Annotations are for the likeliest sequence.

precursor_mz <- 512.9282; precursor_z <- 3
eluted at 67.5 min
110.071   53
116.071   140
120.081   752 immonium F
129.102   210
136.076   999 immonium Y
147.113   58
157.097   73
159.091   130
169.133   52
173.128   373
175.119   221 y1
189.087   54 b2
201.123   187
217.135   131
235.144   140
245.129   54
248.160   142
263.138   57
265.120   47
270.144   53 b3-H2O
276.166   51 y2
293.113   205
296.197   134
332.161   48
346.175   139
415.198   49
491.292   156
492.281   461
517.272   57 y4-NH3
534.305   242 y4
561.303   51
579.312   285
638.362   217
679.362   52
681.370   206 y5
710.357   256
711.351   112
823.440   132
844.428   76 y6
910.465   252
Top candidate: STVYEIYFSK(+43.01)TR 0.90
Molecular formula: C70H105N17O22
Monoisotopic mass: 1535.7620 Da
Share of listed intensity explained: 38%
Protein: F-actin-capping protein subunit beta (DPMN_120165, A0A9D4GMS8)
Position in protein: 224-235
Neutral mass: 1535.763 Da
Order taken from the database: S1-T2, V3-I6, S9-K10

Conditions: Taxonomy: Dreissena polymorpha. The proteins had been digested by trypsin. Data were collected on Q Exactive HF.